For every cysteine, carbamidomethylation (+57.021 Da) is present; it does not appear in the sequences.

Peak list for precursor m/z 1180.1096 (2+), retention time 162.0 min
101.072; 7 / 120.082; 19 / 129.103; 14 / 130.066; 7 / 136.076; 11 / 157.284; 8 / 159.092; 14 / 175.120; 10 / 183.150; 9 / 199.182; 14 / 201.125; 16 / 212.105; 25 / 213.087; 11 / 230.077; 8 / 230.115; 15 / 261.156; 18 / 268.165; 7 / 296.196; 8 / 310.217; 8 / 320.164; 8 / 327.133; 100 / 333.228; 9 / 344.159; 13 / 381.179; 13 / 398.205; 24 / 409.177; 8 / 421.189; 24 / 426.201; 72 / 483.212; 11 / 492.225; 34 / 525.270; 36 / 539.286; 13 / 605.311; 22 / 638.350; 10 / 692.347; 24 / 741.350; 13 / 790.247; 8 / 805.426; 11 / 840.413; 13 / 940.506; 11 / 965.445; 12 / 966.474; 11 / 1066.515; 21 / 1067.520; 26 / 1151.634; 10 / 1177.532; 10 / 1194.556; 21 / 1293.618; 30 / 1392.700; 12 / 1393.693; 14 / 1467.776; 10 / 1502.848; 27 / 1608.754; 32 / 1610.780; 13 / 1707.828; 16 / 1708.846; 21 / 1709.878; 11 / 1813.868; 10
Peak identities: y2 261.16; y3 421.19; y4 492.23; y5 605.31; y6 692.35; y7 805.43; y8 965.45; y9 1066.52; y10 1194.56; y11 1293.62; y12 1392.70; y14 1608.75; y15 1707.83; y1-18 129.10; y10-17 1177.53; a2 199.18; internal-PND 327.13; internal-PNDV 426.20; internal-PNDVV 525.27; imm Q 101.07; y9 M+1 1067.52; y12 M+1 1393.69; y15 M+1 1708.85
Best match: LLPNDVVSEVVQTCLSLACNK [99%]
Elemental formula: C100H171N27O34S2
Calculated mass: 2358.1923 Da
Mass error: +5.2 ppm
Matched intensity: 59%
Bonds covered: 13 of 20
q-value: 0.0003
Protein match: Arf family guanine nucleotide exchange factor (GEA2, A0A1D8PJ74)
Measured neutral mass: 2358.205 Da
Residues the ladder does not order: L1-V6, S8-E9, N20-K21

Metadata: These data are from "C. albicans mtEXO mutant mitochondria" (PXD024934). Sample origin: Candida albicans. Conditions of this sample: material: isolated mitochondria; extract: FASP trypsin digest. The sample was digested using trypsin. The spectra come from LTQ Orbitrap Elite, and fragmentation was by HCD.